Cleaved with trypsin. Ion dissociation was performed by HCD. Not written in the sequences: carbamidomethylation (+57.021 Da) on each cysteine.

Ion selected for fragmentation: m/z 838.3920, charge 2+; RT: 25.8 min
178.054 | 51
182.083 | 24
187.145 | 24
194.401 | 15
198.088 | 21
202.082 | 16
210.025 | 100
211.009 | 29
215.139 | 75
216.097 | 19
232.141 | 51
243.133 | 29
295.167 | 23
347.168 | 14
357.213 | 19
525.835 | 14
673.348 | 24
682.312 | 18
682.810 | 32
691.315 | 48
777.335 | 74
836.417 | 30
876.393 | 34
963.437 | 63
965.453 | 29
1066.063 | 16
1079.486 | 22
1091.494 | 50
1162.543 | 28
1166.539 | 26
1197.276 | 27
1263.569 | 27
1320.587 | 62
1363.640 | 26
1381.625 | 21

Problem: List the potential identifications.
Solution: KIDTTNYENSNTLY
Assignment confidence: confident, 99%

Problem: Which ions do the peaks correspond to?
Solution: y(1) (182.083), y(2) (295.167), b(3) (357.213), b(6) (673.348), b(12)-H2O++ (682.312), b(12)-NH3++ (682.810), b(12)++ (691.315), b(7) (836.417), b(8) (965.453), b(9) (1079.486), b(10) (1166.539), b(11)-NH3 (1263.569), b(12) (1381.625)

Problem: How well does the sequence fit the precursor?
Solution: Theory gives m/z 838.3941; the error is then -2.5 ppm.